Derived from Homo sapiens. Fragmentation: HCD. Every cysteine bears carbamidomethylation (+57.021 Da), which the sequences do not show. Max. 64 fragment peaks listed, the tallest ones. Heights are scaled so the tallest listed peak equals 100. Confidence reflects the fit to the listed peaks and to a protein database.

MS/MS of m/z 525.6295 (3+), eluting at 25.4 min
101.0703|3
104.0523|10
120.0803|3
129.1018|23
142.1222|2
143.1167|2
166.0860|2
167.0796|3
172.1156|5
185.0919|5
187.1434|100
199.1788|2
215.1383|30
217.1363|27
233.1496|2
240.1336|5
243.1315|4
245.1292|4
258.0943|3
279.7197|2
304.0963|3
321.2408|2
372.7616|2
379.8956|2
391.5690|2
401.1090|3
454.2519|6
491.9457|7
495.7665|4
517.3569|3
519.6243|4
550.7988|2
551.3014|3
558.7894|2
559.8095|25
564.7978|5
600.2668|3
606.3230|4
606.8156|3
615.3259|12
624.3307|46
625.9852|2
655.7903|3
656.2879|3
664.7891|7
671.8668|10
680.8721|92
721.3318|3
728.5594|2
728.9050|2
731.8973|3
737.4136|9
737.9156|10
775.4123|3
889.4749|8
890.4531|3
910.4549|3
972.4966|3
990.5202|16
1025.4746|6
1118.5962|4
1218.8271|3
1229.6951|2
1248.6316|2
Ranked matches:
- TLIEKTNEERKTL (99%)
Mods: none; Formula: C67H119N19O24; Theoretical neutral mass: 1573.8675 Da; Protein match: Clusterin (CLU, P10909); Protein positions: 58-70; Protein's organism: Homo sapiens
Explained peaks: a2 = 187.1434 | b2 = 215.1383 | y2 = 233.1496 | internal-IE = 243.1315 | y11 3+ = 454.2519 | y12 3+ = 491.9457 | y8 2+ = 495.7665 | parent-H2O 3+ = 519.6243 | y9-H2O 2+ = 550.7988 | y9-NH3 2+ = 551.3014 | y9 2+ = 559.8095 | y10-H2O 2+ = 615.3259 | y10 2+ = 624.3307 | b11 2+ = 671.8668 | y11 2+ = 680.8721 | y12-NH3 2+ = 728.9050 | y12 2+ = 737.4136 | y12 2+ isotope = 737.9156 | y7 = 889.4749 | y8 = 990.5202